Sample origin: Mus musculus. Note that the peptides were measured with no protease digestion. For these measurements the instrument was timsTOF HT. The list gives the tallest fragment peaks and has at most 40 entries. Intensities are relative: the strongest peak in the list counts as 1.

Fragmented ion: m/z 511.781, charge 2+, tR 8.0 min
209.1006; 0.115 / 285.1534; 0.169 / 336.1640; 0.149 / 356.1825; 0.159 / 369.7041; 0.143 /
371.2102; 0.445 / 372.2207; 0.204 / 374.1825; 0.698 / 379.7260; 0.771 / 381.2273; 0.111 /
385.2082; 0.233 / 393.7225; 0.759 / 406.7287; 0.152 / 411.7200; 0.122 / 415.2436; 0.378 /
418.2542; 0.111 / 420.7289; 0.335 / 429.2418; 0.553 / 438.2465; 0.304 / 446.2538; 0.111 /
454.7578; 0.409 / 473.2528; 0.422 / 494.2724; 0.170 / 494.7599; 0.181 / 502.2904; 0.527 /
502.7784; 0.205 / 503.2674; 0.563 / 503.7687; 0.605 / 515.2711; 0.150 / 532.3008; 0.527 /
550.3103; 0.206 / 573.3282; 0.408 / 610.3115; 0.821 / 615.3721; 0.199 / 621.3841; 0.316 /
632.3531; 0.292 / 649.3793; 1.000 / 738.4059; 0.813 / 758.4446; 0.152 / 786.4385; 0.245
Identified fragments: 374.1825 is y(3) +HAF; 473.2528 is y(4) +V; 610.3115 is y(5) +H; 738.4059 is y(6) +K; 369.7041 is y(6)^2; 454.7578 is y(8)^2 +GI; 285.1534 is b(3) +NGI; 550.3103 is b(5) +KH; 649.3793 is b(6) +V; 786.4385 is b(7) +H; 393.7225 is b(7)^2; 429.2418 is b(8)^2 +A; 532.3008 is b(5)-H2O; 632.3531 is b(6)-NH3; 385.2082 is b(7)-NH3^2; 420.7289 is b(8)-NH3^2; 621.3841 is a(6); 758.4446 is a(7); 502.7784 is prec-H2O^2; 503.2674 is prec-NH3^2; 502.2904 is KHVH internal; 503.7687 is prec-NH3^2 iso1
Peptide: NGIKHVHAF
Confidence: secure, 99%
Could also be: none in contention
Elemental formula: C47H71N15O11
Monoisotopic mass: 1021.5457 Da
Protein's organism: Mus musculus
Measured neutral mass: 1021.547 Da